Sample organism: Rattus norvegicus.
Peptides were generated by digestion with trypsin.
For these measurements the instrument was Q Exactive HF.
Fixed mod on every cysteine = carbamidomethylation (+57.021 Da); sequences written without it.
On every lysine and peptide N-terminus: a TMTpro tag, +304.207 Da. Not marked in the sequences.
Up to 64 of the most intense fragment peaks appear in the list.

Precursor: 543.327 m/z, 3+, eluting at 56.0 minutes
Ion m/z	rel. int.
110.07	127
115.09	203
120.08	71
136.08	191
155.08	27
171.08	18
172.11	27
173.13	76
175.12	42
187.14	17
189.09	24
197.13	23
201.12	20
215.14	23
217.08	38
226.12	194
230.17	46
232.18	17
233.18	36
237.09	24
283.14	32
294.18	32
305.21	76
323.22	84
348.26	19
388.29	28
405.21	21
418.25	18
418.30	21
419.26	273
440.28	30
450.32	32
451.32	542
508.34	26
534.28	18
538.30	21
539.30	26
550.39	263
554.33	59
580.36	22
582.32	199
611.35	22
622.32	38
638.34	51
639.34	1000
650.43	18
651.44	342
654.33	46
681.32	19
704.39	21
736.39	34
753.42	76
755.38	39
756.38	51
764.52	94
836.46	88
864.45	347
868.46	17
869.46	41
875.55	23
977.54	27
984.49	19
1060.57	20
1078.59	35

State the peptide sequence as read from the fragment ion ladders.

With m/z 543.327 and charge 3+, the precursor has a neutral mass of 1626.959 Da.

y series, reading in from the C-terminus, initial value water plus a proton (19.018):
y1 451.32: +432.30 = K(+304.21)
y2 550.39: +99.07 = V
y3 651.44: +101.05 = T
y4 764.52: +113.08 = L/I
Gap between the last y ion and the whole peptide (MH+): 863.45 = a stretch that the mass alone does not identify

b ions: N-terminus first, starting mass one proton (1.007):
b1 419.26: +418.25 = N with the terminal +304.21
b2 582.32: +163.06 = Y
b3 639.34: +57.02 = G
b4 736.39: +97.05 = P
b5 864.45: +128.06 = Q
b6 977.54: +113.09 = L/I
b7 1078.59: +101.05 = T
How far from the last b ion to MH+ minus water? 531.37 = possibly K(+304.21) + V

Peptide match NYGPQITVK; calc. mass 1626.959 Da. The mass differences alone cannot distinguish L from I.

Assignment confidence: secure
Labelled peaks: 451.32: y1+, 550.39: y2+, 651.44: y3+, 764.52: y4+, 419.26: b1+, 582.32: b2+, 639.34: b3+, 736.39: b4+, 864.45: b5+, 977.54: b6+, 1078.59: b7+, 875.55: y5-NH3+, 622.32: b3-NH3+, 1060.57: b7-H2O+, 554.33: a2+, 611.35: a3+, 836.46: a5+, 155.08: GP internal, 173.13: TV-CO internal, 187.14: IT-CO internal, 197.13: IT-H2O internal, 201.12: TV internal, 215.14: IT internal, 226.12: PQ internal, 283.14: GPQ internal, 136.08: immonium Y, 305.21: whole tag